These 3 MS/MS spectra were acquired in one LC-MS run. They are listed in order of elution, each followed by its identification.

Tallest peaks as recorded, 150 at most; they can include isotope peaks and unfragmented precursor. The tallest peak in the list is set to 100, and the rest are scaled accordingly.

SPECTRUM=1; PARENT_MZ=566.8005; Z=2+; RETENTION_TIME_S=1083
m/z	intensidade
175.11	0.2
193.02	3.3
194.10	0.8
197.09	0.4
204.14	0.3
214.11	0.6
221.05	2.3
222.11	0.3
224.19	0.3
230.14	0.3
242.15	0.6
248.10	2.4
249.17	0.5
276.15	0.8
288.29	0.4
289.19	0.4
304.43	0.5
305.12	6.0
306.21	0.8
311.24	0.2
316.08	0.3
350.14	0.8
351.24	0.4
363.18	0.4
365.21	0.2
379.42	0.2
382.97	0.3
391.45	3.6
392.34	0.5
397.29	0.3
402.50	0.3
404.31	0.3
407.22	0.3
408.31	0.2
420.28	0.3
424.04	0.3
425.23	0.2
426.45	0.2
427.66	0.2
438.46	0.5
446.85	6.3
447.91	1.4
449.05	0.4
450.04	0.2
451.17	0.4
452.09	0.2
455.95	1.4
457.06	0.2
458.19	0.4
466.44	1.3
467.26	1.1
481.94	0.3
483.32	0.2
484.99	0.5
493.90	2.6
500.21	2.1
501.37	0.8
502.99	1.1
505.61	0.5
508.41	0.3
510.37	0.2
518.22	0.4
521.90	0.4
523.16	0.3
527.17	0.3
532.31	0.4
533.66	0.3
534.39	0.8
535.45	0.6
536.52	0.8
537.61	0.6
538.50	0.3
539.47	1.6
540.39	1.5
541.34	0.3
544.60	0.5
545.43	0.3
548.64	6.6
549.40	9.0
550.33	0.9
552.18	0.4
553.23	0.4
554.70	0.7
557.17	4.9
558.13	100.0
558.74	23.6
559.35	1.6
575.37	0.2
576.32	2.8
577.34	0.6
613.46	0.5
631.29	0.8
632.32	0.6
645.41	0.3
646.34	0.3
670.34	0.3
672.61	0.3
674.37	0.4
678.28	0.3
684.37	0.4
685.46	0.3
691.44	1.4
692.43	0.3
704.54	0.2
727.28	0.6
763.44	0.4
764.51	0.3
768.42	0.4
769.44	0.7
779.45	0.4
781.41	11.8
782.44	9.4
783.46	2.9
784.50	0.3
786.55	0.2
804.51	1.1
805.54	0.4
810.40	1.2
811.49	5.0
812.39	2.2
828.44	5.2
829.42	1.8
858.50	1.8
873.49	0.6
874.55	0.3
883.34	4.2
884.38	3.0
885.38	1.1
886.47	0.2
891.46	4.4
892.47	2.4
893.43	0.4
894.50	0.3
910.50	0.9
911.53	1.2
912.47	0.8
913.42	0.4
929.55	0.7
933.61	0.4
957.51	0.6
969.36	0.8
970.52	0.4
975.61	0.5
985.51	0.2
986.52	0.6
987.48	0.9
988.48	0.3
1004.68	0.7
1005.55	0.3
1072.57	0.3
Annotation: 305.12 -> y3 +TGK, 576.32 -> y5 +RD, 891.46 -> y8 +SID, 557.17 -> b5, 828.44 -> b7 +RD, 811.49 -> b7-NH3, 558.13 -> precursor-H2O^2+, 558.74 -> precursor-NH3^2+, 577.34 -> y5 iso1, 812.39 -> b7-NH3 iso1, 829.42 -> b7 iso1, 892.47 -> y8 iso1
Best match: QLSIDRDTGK
Estimated probability: 0.99
Monoisotopic mass: 1131.5884 Da
Precursor mass error: -1.7 ppm
Share of listed intensity explained: 54%
Bond coverage: 3 of 9
Observed mass: 1131.586 Da

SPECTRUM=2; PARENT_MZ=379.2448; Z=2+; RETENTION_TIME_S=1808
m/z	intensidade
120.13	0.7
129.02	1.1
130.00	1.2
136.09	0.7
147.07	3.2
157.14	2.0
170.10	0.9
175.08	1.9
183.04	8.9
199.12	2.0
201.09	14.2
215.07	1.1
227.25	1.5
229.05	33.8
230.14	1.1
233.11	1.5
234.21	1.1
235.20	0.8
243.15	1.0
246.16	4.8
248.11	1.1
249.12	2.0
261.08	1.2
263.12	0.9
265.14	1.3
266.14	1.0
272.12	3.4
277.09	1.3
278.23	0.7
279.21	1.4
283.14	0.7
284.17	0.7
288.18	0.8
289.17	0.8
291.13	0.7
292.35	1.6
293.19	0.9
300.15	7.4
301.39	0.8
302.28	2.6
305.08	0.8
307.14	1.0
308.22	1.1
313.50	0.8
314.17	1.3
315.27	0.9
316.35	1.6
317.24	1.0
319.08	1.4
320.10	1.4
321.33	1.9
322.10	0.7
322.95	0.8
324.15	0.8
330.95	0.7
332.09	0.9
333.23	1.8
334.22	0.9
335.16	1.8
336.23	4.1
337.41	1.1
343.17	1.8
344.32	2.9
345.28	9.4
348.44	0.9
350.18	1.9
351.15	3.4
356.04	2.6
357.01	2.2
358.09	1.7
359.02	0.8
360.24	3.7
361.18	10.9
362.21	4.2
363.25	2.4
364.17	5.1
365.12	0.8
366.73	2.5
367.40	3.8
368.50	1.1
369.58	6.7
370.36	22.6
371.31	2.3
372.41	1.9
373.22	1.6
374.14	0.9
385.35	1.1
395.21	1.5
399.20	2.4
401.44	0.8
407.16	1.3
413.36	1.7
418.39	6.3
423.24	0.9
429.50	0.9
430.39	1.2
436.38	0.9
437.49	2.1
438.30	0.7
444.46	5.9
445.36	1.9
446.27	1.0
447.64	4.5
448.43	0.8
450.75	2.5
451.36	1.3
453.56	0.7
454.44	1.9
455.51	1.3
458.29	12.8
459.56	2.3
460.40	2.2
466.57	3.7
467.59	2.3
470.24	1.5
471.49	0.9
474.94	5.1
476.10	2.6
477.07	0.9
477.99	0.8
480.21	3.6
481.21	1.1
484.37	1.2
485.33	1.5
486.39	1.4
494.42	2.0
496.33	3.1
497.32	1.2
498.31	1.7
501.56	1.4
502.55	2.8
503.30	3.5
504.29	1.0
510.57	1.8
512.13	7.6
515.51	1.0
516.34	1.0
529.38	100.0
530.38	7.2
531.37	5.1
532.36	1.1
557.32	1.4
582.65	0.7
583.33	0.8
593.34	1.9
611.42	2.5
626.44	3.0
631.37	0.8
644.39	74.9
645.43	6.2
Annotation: 147.07 -> y1 +K, 246.16 -> y2 +V, 345.28 -> y3 +V, 458.29 -> y4 +L, 529.38 -> y5 +A, 644.39 -> y6 +D, 229.05 -> b2 +ID, 300.15 -> b3 +A, 611.42 -> b6 +LVV, 626.44 -> y6-H2O, 201.09 -> a2, 272.12 -> a3, 370.36 -> precursor-H2O^2+, 530.38 -> y5 iso1, 645.43 -> y6 iso1
Best match: IDALVVK
Estimated probability: 0.99
Monoisotopic mass: 756.4745 Da
Precursor mass error: +0.7 ppm
Share of listed intensity explained: 54%
Bond coverage: 6 of 6
Observed mass: 756.475 Da

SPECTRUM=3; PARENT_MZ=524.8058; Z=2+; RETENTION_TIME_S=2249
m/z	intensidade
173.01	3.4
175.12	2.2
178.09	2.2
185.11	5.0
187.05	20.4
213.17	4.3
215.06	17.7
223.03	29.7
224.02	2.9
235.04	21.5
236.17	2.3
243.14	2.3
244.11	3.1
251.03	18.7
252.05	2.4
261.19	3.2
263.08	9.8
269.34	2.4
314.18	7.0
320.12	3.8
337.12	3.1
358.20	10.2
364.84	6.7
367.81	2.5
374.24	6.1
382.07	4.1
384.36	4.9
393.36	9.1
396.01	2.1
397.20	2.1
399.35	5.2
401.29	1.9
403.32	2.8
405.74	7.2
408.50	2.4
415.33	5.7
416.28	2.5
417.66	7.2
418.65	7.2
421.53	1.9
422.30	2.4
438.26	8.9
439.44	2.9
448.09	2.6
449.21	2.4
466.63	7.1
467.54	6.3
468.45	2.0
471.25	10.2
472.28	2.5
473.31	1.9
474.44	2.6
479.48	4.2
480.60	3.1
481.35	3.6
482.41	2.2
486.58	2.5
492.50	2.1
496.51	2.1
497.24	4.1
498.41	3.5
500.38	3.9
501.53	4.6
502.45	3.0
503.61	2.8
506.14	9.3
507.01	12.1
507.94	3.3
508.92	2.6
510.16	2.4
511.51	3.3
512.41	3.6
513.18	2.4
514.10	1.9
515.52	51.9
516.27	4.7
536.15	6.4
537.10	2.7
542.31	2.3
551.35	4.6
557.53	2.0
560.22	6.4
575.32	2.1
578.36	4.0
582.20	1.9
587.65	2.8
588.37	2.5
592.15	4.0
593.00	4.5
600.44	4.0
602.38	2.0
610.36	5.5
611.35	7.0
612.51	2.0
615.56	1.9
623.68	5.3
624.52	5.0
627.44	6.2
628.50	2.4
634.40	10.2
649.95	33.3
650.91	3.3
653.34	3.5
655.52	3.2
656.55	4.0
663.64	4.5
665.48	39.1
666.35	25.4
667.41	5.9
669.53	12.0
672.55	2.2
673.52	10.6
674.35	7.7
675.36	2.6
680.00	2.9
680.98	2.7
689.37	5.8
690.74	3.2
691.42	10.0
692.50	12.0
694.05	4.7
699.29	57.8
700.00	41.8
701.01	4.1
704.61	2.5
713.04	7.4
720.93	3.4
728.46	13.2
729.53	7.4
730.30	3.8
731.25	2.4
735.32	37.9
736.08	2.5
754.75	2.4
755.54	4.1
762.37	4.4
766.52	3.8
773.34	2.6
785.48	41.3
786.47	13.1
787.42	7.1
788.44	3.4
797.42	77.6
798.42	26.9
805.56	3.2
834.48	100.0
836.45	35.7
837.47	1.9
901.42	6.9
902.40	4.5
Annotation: 244.11 -> y2 +PK, 358.20 -> y3 +N, 471.25 -> y4 +L, 634.40 -> y5 +Y, 735.32 -> y6 +T, 834.48 -> y7 +V, 215.06 -> b2 +TI, 314.18 -> b3 +V, 578.36 -> b5 +TY, 691.42 -> b6 +L, 397.20 -> b4-H2O, 187.05 -> a2, 515.52 -> precursor-H2O^2+, 472.28 -> y4 iso1
Best match: TIVTYLNPK
Estimated probability: 0.99
Monoisotopic mass: 1047.5964 Da
Precursor mass error: +0.6 ppm
Share of listed intensity explained: 23%
Bond coverage: 6 of 8
Observed mass: 1047.597 Da

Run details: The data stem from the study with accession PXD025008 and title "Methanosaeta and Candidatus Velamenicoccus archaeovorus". Experimental condition: run type: fraction series; organism: Methanosaeta and Candidatus Velamenicoccus archaeovorus (enrichment culture); material: cells; medium: methanogenic medium with limonene as carbon source; extract: 10 000 S pellet (10kS cells); fraction: gel slice 04. Digestion was done with trypsin. Tandem mass spectra were obtained on LTQ Orbitrap Velos by means of CID fragmentation. MS2 resolution: low (0.5 m/z tolerance).